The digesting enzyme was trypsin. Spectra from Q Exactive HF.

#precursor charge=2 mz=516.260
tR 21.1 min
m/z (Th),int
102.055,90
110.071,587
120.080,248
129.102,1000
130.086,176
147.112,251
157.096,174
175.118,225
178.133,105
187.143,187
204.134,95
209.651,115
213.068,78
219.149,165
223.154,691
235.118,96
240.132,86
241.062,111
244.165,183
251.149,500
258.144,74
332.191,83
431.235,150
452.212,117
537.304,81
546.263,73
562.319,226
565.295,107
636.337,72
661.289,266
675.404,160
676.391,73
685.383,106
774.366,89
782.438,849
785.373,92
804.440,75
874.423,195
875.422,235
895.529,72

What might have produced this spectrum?
GVTLDDQRQ (99%)

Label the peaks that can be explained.
129.102  a2
157.096  b2
240.132  b3-H2O
258.144  b3
431.235  y3
546.263  y4
661.289  y5
774.366  y6
875.422  y7

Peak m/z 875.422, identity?
m/z 875.422 represents y7, namely the last 7 residues (TLDDQRQ), charge 1+.

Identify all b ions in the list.
b2 and b3.